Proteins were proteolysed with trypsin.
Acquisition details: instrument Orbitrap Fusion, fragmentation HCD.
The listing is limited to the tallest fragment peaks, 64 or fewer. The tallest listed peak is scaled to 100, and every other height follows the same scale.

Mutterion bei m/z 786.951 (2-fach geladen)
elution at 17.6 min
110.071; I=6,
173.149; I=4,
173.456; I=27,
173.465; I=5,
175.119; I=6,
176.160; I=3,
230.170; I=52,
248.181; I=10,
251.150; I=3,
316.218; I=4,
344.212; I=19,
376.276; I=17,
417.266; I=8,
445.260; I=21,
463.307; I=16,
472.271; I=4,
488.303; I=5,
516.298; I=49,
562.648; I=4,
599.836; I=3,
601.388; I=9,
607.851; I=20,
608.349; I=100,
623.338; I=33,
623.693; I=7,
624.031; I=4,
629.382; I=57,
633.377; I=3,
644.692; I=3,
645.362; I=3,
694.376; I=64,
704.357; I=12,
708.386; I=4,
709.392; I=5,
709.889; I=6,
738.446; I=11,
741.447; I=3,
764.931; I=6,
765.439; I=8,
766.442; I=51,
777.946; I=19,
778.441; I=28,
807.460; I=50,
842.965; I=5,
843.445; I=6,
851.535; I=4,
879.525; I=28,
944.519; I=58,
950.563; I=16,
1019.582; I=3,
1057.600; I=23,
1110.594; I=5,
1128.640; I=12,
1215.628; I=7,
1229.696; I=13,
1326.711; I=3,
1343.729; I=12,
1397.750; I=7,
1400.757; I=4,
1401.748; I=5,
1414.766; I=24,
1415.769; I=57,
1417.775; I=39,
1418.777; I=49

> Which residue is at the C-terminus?
The residue is lysine (K).

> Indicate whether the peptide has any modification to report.
Affirmative: a TMT 6/10/11-plex tag on the N-terminus, carbamidomethylation on C8 and a TMT 6/10/11-plex tag on K10.

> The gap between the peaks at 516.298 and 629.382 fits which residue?
The interval measures 113.084 and matches leucine or isoleucine (L/I), residue mass 113.084.

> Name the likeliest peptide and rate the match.
(+229.16)-NTALHLAC(+57.02)SK(+229.16) (almost certain)

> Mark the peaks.
110.071 = immonium H, 230.170 = cleaved tag, 251.150 = internal LH, 316.218 = a1, 344.212 = b1, 376.276 = y1, 417.266 = a2, 445.260 = b2, 463.307 = y2, 488.303 = a3, 516.298 = b3, 601.388 = a4, 623.338 = y3, 629.382 = b4, 694.376 = y4, 738.446 = a5, 766.442 = b5, 777.946 = parent-H2O^2, 778.441 = parent-NH3^2, 807.460 = y5, 851.535 = a6, 879.525 = b6, 944.519 = y6, 950.563 = b7, 1057.600 = y7, 1110.594 = b8, 1128.640 = y8, 1229.696 = y9

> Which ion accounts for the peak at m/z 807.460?
You are looking at y5 at m/z 807.460, which corresponds to the last 5 residues (LACSK), charge 1+.

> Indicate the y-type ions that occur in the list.
y1, y2, y3, y4, y5, y6, y7, y8 and y9.

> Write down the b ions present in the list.
b1, b2, b3, b4, b5, b6, b7 and b8.